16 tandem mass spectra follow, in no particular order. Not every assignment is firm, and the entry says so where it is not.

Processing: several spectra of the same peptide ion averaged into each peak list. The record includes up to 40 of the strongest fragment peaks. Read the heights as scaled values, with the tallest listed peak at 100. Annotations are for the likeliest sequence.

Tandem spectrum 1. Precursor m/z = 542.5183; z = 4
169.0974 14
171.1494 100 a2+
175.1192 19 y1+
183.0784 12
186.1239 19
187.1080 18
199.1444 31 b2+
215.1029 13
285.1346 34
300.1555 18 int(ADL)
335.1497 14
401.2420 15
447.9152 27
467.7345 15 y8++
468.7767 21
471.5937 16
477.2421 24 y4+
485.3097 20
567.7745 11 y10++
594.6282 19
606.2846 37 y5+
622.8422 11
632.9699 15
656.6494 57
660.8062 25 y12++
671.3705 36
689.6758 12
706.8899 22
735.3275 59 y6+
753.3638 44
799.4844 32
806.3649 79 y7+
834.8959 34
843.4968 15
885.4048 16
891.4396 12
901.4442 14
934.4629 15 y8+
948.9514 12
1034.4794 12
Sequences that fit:
#1 VVADLYK[Carboxymethyl]ADAEKAEETSNR [very strong, 99%]
Modifications: carboxymethylation on K7; Molecular formula: C91H147N25O36; Calculated monoisotopic mass: 2166.0441 Da; Backbone bonds with an ion: 9 of 18; Species: Escherichia coli

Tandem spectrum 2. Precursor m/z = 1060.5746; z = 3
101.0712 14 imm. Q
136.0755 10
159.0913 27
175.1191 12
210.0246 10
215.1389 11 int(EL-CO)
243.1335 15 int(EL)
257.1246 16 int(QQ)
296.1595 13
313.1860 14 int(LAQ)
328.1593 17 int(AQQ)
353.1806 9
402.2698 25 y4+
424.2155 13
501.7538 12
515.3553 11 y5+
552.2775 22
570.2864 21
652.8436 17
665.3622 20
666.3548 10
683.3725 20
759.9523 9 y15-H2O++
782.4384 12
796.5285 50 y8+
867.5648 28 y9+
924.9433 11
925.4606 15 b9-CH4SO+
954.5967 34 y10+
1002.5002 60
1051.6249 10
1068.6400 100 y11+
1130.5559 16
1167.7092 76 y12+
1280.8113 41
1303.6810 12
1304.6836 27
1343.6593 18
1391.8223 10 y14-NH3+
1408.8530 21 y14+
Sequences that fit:
#1 VVSQAELM[Oxidation]DNARELAQQLVNSAPLAIAALK [strong, 90%]
Modifications: oxidation on M8; Molecular formula: C137H235N39O45S; Calculated monoisotopic mass: 3178.7020 Da; Backbone bonds with an ion: 8 of 29; Species: Escherichia coli

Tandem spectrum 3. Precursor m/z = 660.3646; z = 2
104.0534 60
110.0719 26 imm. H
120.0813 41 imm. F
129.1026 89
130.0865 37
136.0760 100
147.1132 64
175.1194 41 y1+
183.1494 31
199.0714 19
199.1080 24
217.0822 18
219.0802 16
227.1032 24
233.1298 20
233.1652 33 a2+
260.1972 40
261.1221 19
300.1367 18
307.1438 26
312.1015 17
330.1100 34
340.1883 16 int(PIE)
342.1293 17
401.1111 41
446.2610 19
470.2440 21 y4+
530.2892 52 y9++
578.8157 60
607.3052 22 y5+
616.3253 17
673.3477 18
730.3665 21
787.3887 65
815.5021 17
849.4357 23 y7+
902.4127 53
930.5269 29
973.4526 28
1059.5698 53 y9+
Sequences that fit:
#1 FIPIELHHASR [very strong, 99%]
Modifications: none; Molecular formula: C61H94N18O15; Calculated monoisotopic mass: 1318.7146 Da; Backbone bonds with an ion: 5 of 10; Species: Escherichia coli

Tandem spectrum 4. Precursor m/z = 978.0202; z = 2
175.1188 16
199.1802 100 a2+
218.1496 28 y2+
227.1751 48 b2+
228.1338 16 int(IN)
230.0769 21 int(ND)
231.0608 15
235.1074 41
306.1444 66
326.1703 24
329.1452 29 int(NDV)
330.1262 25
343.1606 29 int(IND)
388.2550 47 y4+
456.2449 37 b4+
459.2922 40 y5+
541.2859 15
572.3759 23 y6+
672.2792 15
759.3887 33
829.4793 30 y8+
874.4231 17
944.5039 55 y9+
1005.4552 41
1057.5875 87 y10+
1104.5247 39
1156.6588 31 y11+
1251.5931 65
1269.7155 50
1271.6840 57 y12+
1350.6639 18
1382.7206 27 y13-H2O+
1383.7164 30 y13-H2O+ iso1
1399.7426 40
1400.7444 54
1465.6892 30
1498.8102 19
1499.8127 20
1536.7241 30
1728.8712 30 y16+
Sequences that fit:
#1 LINDVQ[Deamidated]DVLDEQLAGLAK [strong, 95%]
Modifications: deamidation on Q6; Molecular formula: C85H143N21O31; Calculated monoisotopic mass: 1954.0259 Da; Backbone bonds with an ion: 11 of 17; Species: Escherichia coli

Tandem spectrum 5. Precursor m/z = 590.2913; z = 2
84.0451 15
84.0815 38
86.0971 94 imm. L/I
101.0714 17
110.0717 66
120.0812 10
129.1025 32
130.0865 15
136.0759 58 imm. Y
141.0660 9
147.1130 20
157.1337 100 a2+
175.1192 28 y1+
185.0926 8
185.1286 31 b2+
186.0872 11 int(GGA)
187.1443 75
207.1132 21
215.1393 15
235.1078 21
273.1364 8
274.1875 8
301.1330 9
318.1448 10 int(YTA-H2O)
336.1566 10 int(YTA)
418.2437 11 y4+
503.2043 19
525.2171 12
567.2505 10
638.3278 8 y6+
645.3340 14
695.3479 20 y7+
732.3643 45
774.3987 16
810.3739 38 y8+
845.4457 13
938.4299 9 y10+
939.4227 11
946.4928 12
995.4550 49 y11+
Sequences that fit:
#1 ALGGAS[Formyl]GGYTAAR [very strong, 99%]
Modifications: formylation on S6; Molecular formula: C49H78N16O18; Calculated monoisotopic mass: 1178.5680 Da; Backbone bonds with an ion: 7 of 12; Species: Escherichia coli

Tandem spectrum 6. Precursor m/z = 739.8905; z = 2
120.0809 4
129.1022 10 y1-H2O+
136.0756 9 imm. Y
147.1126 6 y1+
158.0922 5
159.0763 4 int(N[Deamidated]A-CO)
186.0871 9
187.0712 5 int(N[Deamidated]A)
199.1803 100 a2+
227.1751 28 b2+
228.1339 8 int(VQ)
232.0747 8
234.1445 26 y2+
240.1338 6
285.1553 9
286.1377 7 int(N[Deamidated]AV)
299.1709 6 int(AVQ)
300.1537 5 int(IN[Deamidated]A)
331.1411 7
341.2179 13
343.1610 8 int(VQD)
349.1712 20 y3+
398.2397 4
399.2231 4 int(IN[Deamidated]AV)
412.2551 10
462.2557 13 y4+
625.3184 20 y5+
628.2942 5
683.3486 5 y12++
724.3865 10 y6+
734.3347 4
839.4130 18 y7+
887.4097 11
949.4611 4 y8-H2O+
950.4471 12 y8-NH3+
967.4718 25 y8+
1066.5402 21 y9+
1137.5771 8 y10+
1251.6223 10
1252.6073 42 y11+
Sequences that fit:
#1 LIN[Deamidated]AVQDVYLDSK [very strong, 99%]
Modifications: deamidation on N3; Molecular formula: C66H107N15O23; Calculated monoisotopic mass: 1477.7664 Da; Backbone bonds with an ion: 12 of 12; Species: Escherichia coli

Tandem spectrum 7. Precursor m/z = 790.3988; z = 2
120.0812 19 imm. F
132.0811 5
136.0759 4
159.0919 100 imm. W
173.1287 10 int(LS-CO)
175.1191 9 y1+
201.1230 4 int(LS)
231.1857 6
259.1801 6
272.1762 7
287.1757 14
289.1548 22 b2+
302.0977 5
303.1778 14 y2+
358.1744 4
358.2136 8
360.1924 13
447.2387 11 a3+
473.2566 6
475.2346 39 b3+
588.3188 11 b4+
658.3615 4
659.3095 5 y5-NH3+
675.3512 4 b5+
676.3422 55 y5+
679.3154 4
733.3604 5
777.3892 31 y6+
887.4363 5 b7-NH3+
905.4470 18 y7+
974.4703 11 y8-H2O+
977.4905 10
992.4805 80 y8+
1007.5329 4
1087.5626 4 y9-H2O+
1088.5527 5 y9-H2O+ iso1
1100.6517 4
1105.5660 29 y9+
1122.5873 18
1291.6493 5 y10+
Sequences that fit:
#1 [Formyl]-LFWLSQTPFEQR [very strong, 99%]
Modifications: formylation on the N-terminus; Molecular formula: C75H106N18O20; Calculated monoisotopic mass: 1578.7831 Da; Backbone bonds with an ion: 8 of 11; Species: Escherichia coli

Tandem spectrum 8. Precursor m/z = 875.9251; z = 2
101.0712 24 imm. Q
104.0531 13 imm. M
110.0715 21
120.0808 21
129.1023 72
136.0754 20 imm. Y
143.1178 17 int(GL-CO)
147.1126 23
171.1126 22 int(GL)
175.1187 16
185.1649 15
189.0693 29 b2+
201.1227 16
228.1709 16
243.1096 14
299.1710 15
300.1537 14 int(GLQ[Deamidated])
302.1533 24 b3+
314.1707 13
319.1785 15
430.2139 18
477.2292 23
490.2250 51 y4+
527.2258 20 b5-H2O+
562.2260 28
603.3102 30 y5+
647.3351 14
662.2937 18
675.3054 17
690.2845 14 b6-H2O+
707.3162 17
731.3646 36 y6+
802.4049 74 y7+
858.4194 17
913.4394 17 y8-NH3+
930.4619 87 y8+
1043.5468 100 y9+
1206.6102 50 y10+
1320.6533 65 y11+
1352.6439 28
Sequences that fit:
#1 MGLQ[Deamidated]NYLQAQIREEG [strong, 95%]
Modifications: deamidation on Q4; Molecular formula: C74H119N21O26S; Calculated monoisotopic mass: 1749.8356 Da; Backbone bonds with an ion: 10 of 14; Species: Escherichia coli

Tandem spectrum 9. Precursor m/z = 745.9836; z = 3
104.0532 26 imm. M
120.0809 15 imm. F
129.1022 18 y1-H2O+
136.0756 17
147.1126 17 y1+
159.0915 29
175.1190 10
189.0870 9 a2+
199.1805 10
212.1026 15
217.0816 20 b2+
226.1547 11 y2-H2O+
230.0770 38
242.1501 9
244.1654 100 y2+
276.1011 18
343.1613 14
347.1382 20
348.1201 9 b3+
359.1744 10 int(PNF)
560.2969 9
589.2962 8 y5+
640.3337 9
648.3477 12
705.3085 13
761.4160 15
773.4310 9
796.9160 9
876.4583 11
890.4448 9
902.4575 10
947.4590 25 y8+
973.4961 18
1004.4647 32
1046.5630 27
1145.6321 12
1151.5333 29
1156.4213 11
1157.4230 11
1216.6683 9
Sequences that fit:
#1 TDMVVCHGDPCMPNFMVDPK [strong, 90%]
Modifications: none; Molecular formula: C94H146N24O29S5; Calculated monoisotopic mass: 2234.9291 Da; Backbone bonds with an ion: 6 of 19

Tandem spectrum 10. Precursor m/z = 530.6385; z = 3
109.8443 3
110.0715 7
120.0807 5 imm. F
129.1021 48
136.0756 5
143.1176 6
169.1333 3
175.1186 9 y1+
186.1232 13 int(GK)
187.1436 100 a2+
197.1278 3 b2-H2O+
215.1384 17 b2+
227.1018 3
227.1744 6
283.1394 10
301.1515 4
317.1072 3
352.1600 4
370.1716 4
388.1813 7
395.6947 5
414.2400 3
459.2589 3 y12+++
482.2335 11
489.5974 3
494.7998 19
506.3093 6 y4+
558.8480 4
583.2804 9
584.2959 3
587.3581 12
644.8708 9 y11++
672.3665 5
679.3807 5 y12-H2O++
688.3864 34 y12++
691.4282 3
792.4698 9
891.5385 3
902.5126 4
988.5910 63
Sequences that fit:
#1 TLSNGKPVTK[Carboxymethyl]ALFR [strong, 90%]
Modifications: carboxymethylation on K10; Molecular formula: C71H120N20O21; Calculated monoisotopic mass: 1588.8937 Da; Backbone bonds with an ion: 4 of 13; Species: Escherichia coli

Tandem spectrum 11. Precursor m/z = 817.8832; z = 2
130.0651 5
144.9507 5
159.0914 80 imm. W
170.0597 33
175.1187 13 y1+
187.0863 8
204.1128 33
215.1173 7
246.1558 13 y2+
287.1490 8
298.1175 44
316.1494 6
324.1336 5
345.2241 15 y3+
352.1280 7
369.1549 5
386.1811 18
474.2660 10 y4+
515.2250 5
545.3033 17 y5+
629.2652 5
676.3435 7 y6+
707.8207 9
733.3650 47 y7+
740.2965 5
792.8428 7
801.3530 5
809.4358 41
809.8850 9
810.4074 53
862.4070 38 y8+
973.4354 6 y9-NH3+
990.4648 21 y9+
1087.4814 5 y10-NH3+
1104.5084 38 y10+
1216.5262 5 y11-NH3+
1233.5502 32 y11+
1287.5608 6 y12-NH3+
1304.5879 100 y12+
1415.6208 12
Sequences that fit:
#1 W[Oxidation]KAENQEGMAEVAR [very strong, 99%]
Modifications: oxidation on W1; Molecular formula: C68H107N21O24S; Calculated monoisotopic mass: 1633.7519 Da; Backbone bonds with an ion: 12 of 13; Species: Escherichia coli

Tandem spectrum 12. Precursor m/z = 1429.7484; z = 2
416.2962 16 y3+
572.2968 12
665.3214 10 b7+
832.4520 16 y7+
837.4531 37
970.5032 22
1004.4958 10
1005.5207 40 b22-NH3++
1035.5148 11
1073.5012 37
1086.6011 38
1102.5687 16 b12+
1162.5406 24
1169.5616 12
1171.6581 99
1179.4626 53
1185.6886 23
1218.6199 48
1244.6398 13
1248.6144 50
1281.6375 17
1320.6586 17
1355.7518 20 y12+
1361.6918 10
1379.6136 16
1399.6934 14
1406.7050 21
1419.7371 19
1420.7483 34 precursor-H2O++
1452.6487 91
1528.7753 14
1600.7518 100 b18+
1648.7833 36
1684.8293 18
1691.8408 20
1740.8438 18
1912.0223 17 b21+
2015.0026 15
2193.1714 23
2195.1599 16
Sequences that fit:
#1 AAYSSGKPAIGVGAGN[Deamidated]TPVVIDETADIKR [strong, 90%]
Modifications: deamidation on N16; Molecular formula: C124H204N34O43; Calculated monoisotopic mass: 2857.4822 Da; Backbone bonds with an ion: 7 of 28; Species: Escherichia coli

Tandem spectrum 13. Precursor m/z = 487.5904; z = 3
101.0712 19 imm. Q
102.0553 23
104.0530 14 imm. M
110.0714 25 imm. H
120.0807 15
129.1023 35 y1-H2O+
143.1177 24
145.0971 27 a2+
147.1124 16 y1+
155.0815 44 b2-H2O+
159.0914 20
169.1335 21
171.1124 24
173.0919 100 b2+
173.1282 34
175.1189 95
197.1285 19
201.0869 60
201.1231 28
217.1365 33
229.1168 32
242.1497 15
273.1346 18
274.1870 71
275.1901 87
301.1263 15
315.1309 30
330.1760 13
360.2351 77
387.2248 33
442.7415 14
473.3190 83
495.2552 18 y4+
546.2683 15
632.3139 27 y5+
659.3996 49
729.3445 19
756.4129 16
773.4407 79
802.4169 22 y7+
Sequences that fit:
#1 ATQ[Deamidated]LMLAVHYQGK [very strong, 99%]
Modifications: deamidation on Q3; Molecular formula: C65H105N17O19S; Calculated monoisotopic mass: 1459.7493 Da; Backbone bonds with an ion: 5 of 12; Species: Escherichia coli

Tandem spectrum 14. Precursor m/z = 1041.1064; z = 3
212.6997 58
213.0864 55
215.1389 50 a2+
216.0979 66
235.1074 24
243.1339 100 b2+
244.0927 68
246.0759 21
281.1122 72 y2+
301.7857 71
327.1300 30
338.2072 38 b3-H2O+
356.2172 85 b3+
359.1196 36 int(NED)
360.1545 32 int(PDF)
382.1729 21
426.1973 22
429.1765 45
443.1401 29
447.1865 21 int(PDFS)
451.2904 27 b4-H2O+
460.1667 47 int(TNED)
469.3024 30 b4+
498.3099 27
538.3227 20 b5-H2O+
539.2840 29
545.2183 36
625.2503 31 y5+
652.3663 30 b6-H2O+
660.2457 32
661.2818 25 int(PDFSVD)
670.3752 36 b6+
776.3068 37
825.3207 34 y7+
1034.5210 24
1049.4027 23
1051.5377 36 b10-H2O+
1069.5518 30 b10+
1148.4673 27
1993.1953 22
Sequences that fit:
#1 ELLLSNPNSTPDFSVDDS[Phospho]EGVAETNEDF [very weak, 30%]
#2 ELLLSNPNSTPDFS[Phospho]VDDSEGVAETNEDF [very weak, 30%]
#3 ELLLSNPNST[Phospho]PDFSVDDSEGVAETNEDF [very weak, 20%]
#4 ELLLSNPNS[Phospho]TPDFSVDDSEGVAETNEDF [very weak, 5%]
The doubt is over which residue is modified.
Species: Escherichia coli

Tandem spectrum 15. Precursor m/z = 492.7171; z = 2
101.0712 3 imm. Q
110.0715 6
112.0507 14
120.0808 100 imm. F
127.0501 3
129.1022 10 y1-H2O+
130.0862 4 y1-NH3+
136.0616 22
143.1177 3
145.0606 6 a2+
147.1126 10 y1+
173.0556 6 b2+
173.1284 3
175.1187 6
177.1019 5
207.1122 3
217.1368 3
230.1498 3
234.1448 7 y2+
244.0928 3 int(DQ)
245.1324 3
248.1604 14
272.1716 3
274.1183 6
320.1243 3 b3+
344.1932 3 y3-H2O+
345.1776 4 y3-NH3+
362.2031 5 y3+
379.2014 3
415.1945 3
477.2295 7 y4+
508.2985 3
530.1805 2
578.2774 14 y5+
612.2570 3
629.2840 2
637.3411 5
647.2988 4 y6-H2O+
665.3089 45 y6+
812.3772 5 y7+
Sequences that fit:
#1 DGFSTDQSK [very strong, 99%]
Modifications: none; Molecular formula: C40H61N11O18; Calculated monoisotopic mass: 983.4196 Da; Backbone bonds with an ion: 7 of 8; Species: Escherichia coli

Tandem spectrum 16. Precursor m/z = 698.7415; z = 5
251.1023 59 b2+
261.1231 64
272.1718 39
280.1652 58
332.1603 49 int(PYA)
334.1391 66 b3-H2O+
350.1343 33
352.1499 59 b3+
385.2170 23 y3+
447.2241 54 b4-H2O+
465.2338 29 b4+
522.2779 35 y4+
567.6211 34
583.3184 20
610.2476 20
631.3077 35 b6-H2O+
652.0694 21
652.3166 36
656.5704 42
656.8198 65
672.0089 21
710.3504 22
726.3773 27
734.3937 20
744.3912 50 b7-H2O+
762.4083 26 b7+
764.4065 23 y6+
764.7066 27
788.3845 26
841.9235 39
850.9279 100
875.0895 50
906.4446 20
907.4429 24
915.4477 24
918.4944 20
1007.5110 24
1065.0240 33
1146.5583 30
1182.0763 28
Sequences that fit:
#1 SYTLPSLPYAY[Carbamidomethyl]DALEPHFDKQTMEIHHTK [strong, 90%]
Modifications: carbamidomethylation on Y11; Molecular formula: C159H233N39O48S; Calculated monoisotopic mass: 3488.6711 Da; Backbone bonds with an ion: 7 of 28; Species: Escherichia coli

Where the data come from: Taxon: Escherichia coli. For these spectra the fragmentation method was HCD.